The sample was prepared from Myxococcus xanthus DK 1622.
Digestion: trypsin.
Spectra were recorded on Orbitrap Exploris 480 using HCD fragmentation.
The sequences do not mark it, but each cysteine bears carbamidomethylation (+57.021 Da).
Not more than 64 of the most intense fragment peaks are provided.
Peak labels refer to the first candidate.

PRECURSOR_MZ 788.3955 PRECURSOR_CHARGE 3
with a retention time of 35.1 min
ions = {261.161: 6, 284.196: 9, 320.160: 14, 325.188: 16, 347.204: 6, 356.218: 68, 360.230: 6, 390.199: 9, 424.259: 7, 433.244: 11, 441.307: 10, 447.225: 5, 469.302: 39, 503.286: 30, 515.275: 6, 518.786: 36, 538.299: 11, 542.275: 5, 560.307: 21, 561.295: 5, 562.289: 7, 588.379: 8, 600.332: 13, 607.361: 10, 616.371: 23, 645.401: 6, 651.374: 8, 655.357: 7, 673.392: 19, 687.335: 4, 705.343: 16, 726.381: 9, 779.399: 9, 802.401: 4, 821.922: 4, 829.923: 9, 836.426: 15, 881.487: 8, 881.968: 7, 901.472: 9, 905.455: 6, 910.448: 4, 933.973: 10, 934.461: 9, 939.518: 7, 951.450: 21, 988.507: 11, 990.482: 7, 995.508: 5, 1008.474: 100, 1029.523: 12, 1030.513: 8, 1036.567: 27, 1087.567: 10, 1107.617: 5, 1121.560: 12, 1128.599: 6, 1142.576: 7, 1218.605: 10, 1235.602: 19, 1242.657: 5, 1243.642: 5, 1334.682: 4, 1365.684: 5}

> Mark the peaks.
347.204 = y3, 607.361 = y5, 779.399 = y7, 390.199 = y7^2, 836.426 = y8, 951.450 = y9, 1008.474 = y10, 1121.560 = y11, 1235.602 = y12, 1334.682 = y13, 829.923 = y16^2, 705.343 = b6, 802.401 = b7, 901.472 = b8, 1029.523 = b9, 1128.599 = b10, 1242.657 = b11, 990.482 = y10-18, 687.335 = b6-18, 325.188 = int. PVQ, 424.259 = int. PVQV, 433.244 = int. FLAT, 447.225 = int. DFLA, 538.299 = int. PVQVN

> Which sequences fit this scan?
1. VLESFEPVQVNIGN[Deamidated]GGDFLATR, 90%

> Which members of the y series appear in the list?
y3, y5, y7, y8, y9, y10, y11, y12, y13 and y16.

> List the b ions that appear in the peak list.
b6, b7, b8, b9, b10 and b11.

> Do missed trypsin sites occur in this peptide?
None present.

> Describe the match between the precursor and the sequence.
The deviation from the calculated m/z of 788.4008 is -6.7 ppm.